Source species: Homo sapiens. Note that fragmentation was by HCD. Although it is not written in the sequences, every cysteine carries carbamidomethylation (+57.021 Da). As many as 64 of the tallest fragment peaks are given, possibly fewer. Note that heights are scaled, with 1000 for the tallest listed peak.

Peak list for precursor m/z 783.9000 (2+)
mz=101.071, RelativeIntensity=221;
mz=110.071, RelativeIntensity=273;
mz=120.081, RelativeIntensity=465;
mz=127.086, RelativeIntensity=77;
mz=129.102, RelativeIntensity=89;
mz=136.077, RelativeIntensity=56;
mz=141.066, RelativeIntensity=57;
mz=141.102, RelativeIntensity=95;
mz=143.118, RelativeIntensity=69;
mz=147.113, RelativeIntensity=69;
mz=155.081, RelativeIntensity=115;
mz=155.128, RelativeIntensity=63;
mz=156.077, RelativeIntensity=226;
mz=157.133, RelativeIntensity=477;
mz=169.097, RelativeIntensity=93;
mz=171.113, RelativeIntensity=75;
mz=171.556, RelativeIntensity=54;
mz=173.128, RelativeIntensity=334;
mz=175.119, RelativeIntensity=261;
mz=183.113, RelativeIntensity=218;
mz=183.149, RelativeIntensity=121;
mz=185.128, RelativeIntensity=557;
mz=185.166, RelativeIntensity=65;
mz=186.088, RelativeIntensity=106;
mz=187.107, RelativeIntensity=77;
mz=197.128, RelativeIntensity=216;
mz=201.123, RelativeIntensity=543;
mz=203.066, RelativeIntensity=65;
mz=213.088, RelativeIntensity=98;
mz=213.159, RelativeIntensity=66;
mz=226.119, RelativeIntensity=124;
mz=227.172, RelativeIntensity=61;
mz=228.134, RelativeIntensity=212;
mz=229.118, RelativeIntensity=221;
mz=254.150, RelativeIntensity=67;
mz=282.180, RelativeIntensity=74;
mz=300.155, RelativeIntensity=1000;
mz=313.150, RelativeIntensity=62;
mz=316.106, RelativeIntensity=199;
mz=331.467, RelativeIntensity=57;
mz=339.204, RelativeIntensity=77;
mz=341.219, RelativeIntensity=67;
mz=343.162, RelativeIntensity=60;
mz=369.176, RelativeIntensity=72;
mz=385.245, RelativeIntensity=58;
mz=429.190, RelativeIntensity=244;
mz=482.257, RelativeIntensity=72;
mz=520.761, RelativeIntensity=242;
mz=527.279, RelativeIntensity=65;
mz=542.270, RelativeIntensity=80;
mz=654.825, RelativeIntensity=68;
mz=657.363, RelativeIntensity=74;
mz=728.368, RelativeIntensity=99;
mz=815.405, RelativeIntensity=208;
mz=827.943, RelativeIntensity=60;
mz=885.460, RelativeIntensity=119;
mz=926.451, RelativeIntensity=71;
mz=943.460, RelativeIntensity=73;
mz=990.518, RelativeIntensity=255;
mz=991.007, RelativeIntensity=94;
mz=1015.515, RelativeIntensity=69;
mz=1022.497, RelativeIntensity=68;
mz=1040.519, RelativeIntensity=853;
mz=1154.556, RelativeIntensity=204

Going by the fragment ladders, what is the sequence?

The precursor at m/z 783.9000 with charge 2+ has a neutral mass of 1565.785 Da.

y fragments, read from the C-terminus, starting with one water and one proton (19.018):
y1 156.077: +137.059 = H
y2 316.106: +160.029 = C(+57.02)
y3 429.190: +113.084 = L/I
y4 542.270: +113.080 = L/I
y(n) 728.368: +186.098 = maybe W, or S + V; order not shown
y(n) 815.405: +87.037 = S
y(n) 943.460: +128.055 = Q
y(n) 1040.519: +97.059 = P
y(n) 1154.556: +114.037 = N
How far from the last y ion to MH+? 412.24 = a stretch of undetermined residues

b series read N-terminus first; origin at a proton (1.007):
b2 185.128: +184.121 = maybe A + L/I; order not shown
b3 300.155: +115.027 = D
b5 527.279: +227.124 = maybe A + R, or L/I + N, or Q + V; order not shown
b(n) 926.451: +399.172 = a stretch of undetermined residues

The complement of y 1154.556 lies 113.09 from b 300.155: L/I
The complement of y 728.368 lies 87.02 from b 926.451: S
The complement of y 542.270 lies 99.08 from b 926.451: V

Sequence with mass gaps: {184.121}DLNPQSSVLLCH. L is written for L/I.

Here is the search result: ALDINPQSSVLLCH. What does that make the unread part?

AL accounts for the 184.121 gap (calc. 184.121).
The peptide's calculated mass is 1565.787 Da.

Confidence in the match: almost certain, 99%
Marked peaks: 101.071 [imm. Q]; 110.071 [imm. H]; 156.077 [y1]; 157.133 [a2]; 169.097 [internal SV-H2O]; 185.128 [b2]; 185.166 [internal VL-CO]; 187.107 [internal SV]; 201.123 [internal LD-CO]; 213.159 [internal VL]; 226.119 [internal PQ]; 228.134 [internal IN]; 229.118 [internal LD]; 300.155 [b3]; 313.150 [internal PQS]; 316.106 [y2]; 343.162 [internal DIN]; 429.190 [y3]; 520.761 [y9(2+)]; 527.279 [b5]; 542.270 [y4]; 728.368 [y6]; 815.405 [y7]; 926.451 [b9]; 943.460 [y8]; 1022.497 [y9-H2O]; 1040.519 [y9]; 1154.556 [y10]